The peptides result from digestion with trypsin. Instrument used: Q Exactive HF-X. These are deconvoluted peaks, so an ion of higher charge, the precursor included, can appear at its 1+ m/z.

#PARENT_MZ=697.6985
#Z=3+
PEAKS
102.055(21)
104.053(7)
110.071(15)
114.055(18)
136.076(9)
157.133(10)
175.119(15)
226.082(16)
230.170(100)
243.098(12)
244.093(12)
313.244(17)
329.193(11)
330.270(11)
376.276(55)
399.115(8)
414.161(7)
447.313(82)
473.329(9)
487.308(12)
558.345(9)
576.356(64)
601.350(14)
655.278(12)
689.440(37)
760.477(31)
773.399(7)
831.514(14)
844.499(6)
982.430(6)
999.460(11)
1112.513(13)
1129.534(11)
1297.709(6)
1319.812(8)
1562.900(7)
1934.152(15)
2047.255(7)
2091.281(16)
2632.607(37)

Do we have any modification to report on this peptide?
Yes. Mods: acetylation on the N-terminus, a TMT 6/10/11-plex tag on K8 and a TMT 6/10/11-plex tag on K15.

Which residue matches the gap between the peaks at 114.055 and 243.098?
The gap amounts to 129.043; the matching residue is glutamate (E) at residue mass 129.043.

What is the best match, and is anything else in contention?
(+42.01)-AENGDNEK(+229.16)MAALEAK(+229.16) (confidence 0.99)

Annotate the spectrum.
{"E immonium": 102.055, "M immonium": 104.053, "b1": 114.055, "internal-EN-H2O": 226.082, "tag ion": 230.170, "b2": 243.098, "internal-EN": 244.093, "y1": 376.276, "b4": 414.161, "y2": 447.313, "internal-EK(+229.16)": 487.308, "y3-H2O": 558.345, "y3": 576.356, "internal-NEK(+229.16)": 601.350, "y4": 689.440, "y5": 760.477, "y6": 831.514, "b8-NH3": 1112.513, "b8": 1129.534, "y8": 1319.812, "y10": 1562.900}

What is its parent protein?
Lupus La protein (SSB, P05455), residues 2 to 16.

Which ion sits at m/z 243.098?
The m/z 243.098 peak is b2, meaning the first 2 residues (AE), charge 1+.

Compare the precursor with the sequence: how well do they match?
Calculated m/z: 697.6979; error: +0.8 ppm.